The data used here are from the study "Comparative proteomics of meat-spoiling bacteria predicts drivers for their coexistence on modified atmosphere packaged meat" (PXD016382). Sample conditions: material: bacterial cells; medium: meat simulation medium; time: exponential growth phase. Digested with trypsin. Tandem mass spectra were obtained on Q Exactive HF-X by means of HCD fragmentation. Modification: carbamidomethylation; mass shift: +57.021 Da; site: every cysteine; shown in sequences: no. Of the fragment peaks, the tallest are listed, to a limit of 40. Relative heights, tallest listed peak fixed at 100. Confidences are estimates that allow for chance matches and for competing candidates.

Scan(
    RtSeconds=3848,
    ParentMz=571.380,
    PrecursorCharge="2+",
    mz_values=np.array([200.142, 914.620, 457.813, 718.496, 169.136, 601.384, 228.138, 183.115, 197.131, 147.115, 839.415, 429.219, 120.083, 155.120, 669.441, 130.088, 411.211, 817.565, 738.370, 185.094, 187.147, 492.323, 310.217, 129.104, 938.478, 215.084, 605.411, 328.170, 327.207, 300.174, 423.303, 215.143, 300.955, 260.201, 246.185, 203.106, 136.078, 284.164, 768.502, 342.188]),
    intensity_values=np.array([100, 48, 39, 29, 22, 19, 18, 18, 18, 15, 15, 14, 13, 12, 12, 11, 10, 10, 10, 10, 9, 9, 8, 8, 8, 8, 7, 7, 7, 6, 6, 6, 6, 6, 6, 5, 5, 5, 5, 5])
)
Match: NLPVLLFVVK - very strong
Formula: C57H96N12O12 | Cleavages seen: 7 of 9 | Observed mass: 1140.745 Da | Residues the ladder does not order: N1-L2, F7-V8
Assigned peaks: y1 at 147.115, y2 at 246.185, y4 at 492.323, y5 at 605.411, y6 at 718.496, y7 at 817.565, y8 at 914.620, y8 2+ at 457.813, b2 at 228.138, y1-H2O at 129.104, y1-NH3 at 130.088, a2 at 200.142, int PV-CO at 169.136, int PV at 197.131, int LPV at 310.217, int LPVL at 423.303, int PVLLFV at 669.441, immonium F at 120.083